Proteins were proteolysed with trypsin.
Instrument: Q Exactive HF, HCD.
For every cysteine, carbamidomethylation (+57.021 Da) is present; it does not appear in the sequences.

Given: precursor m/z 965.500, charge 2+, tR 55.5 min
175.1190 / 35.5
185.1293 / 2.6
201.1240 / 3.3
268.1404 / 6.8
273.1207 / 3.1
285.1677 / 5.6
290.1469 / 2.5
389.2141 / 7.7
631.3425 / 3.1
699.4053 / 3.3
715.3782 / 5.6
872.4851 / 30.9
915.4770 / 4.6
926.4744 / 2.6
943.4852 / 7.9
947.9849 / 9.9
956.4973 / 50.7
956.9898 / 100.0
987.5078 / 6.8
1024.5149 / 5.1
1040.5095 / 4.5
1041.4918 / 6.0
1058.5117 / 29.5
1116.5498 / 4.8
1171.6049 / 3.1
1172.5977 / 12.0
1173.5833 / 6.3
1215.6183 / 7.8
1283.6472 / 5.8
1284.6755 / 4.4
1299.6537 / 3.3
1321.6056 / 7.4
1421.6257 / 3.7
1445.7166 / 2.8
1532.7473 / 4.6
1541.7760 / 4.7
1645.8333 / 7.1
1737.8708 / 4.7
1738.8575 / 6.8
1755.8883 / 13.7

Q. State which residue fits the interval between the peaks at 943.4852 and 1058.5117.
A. They sit 115.0265 apart, and that matches aspartate (D) (residue mass 115.0269).

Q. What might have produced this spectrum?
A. {"QRLSTEVEDLQLEVDR": 0.99}

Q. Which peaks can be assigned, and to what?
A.
y1 175.1190
int(LS) 201.1240
b2-NH3 268.1404
y2-NH3 273.1207
b2 285.1677
y2 290.1469
y3 389.2141
y5 631.3425
b6 715.3782
y7 872.4851
b8 943.4852
precursor-H2O++ 956.4973
precursor-NH3++ 956.9898
y8 987.5078
b9-H2O 1040.5095
b9-NH3 1041.4918
b9 1058.5117
y9 1116.5498
b10 1171.6049
y10 1215.6183
b11 1299.6537
y12 1445.7166
y13 1532.7473
b13 1541.7760
y14 1645.8333
b15-H2O 1737.8708
b15-NH3 1738.8575
b15 1755.8883

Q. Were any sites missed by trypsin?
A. Missed after R2; count 1.